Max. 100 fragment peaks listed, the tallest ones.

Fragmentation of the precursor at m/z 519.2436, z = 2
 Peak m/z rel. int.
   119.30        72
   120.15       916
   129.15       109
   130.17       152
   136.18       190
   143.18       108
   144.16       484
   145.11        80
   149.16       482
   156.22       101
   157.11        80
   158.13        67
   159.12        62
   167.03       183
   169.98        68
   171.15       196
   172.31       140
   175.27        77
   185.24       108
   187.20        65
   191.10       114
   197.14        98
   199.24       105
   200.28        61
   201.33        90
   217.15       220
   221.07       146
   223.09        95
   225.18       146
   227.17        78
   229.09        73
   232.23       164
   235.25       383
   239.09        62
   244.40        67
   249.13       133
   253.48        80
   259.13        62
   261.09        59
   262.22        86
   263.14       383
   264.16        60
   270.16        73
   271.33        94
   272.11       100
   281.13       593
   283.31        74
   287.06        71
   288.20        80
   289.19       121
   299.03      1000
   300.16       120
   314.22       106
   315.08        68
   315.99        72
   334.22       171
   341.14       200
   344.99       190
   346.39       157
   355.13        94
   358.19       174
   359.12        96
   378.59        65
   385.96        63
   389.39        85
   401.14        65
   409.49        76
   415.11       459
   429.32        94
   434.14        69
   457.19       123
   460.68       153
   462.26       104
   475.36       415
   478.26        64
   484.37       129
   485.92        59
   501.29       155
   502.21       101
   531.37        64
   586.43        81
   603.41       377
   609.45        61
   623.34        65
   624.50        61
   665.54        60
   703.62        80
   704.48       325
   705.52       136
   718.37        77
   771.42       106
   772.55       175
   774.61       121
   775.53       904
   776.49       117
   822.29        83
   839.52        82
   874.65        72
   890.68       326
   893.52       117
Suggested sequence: FDATQWNR
Confidence: firm
Also possible: none in contention
Modifications: none | Molecular formula: C46H64N14O14 | Calculated monoisotopic mass: 1036.4726 Da | Error: +0.0 ppm | Matched intensity: 23% | Cleavages seen: 7 of 7 | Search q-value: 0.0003 | Organism: Deinococcus radiodurans | Precursor neutral mass: 1036.473 Da
Fragment assignments: 175.27 = y1, 235.25 = a2, 263.14 = b2, 289.19 = y2, 334.22 = b3, 475.36 = y3, 603.41 = y4, 704.48 = y5, 705.52 = y5 M+1, 775.53 = y6, 776.49 = y6 M+1, 890.68 = y7

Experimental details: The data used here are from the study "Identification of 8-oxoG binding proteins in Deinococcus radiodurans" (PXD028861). The sample was sourced from Deinococcus radiodurans R1 = ATCC 13939 = DSM 20539. Conditions of this sample: strain: R1 (ATCC 13939); material: whole-cell lysate; genotype: wild type; treatment: 8-oxoG-modified RNA bait; medium: TGY; time: harvested at OD600 0.8; extract: RNA affinity pull-down eluate. Enzyme used for proteolysis: trypsin. Tandem mass spectra were obtained by HCD. Fragments were measured at unit resolution, so match them within 0.5 m/z.